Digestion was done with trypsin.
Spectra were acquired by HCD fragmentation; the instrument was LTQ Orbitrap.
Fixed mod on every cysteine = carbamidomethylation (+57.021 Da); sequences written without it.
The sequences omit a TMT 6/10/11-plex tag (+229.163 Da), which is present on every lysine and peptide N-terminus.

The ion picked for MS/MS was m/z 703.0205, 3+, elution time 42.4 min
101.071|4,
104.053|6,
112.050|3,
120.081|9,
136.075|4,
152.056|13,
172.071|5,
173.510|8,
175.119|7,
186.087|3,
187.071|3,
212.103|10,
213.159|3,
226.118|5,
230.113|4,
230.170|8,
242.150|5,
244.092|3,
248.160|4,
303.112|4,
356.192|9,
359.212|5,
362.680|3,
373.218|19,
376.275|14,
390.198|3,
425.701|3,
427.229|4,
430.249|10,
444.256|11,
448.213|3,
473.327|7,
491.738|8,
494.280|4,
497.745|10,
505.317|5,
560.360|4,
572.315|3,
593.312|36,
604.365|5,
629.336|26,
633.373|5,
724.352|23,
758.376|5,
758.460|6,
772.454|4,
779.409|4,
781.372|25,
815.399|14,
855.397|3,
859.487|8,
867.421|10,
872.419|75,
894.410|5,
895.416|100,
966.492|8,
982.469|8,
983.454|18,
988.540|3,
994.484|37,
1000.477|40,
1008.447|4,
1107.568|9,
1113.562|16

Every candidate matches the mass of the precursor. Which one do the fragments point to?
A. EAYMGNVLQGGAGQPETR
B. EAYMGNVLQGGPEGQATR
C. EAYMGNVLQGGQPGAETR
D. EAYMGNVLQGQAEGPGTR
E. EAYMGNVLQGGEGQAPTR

The answer is EAYMGNVLQGGEGQAPTR, option E. The b and y ion matches total 14 for A, 14 for B, 14 for C, 13 for D and 18 for E.

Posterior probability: 99%
Fragment annotation: 895.416 (b6), 872.419 (y9), 1000.477 (y10), 994.484 (b7), 593.312 (b3), 629.336 (y6), 781.372 (b5), 724.352 (b4), 373.218 (y3), 983.454 (y10-NH3), 1113.562 (y11), 815.399 (y8), 444.256 (y4), 867.421 (a6), 430.249 (b2), 356.192 (y3-NH3), 1107.568 (b8), 982.469 (y10-H2O), 966.492 (a7), 491.738 (y10-H2O++), 230.170 (intact tag), 175.119 (y1), 104.053 (M immonium), 359.212 (b1), 758.376 (y7), 242.150 (int. LQ), 172.071 (int. GN), 303.112 (int. MGN), 136.075 (Y immonium), 427.229 (y4-NH3), 101.071 (Q immonium), 187.071 (int. GE), 186.087 (int. QG), 572.315 (y5), 855.397 (y9-NH3), 244.092 (int. GGE), 213.159 (int. VL)